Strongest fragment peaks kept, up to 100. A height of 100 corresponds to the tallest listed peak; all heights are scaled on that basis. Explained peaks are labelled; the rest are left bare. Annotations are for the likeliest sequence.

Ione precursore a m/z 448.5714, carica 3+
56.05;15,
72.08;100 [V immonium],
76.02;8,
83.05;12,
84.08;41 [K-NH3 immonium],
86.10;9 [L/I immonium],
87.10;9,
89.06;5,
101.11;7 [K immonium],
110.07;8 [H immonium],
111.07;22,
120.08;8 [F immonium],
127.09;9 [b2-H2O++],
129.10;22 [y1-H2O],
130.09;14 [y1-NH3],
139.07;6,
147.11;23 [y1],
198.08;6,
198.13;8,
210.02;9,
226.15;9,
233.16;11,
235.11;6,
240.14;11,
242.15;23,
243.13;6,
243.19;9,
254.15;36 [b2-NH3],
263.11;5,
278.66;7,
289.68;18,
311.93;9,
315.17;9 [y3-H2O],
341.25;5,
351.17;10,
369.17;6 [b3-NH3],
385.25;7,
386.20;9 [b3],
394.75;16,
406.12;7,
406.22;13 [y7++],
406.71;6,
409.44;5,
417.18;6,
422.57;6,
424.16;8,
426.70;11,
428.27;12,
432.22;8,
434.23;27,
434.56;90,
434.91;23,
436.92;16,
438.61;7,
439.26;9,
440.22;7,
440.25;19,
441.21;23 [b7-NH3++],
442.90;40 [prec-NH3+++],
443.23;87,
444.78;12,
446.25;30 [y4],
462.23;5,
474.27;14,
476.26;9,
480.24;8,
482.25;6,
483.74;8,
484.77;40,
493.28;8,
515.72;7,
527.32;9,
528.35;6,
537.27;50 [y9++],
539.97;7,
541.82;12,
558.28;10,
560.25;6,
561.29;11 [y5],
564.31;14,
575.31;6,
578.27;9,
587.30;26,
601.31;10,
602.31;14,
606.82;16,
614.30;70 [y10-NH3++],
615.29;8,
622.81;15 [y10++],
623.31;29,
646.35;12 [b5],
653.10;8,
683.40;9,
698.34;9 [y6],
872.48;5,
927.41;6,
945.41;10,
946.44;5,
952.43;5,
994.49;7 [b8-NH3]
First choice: VK[+43.0058]DFIHDIGEK (prob. 85%)
Modifications: carbamylation on K2
Calculated mass: 1342.6881 Da
Matched intensity: 38%
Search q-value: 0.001
Source protein: Late embryogenesis abundant protein Lea14-A (L484_020339, W9RF40)
Position in protein: 39-49
Order taken from the database: I8-E10

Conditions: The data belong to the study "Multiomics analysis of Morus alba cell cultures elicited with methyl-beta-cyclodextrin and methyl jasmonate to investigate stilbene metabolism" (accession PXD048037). The sample comes from Morus alba. The digest was prepared with trypsin. Measured on 6550 iFunnel Q-TOF LC/MS (CID).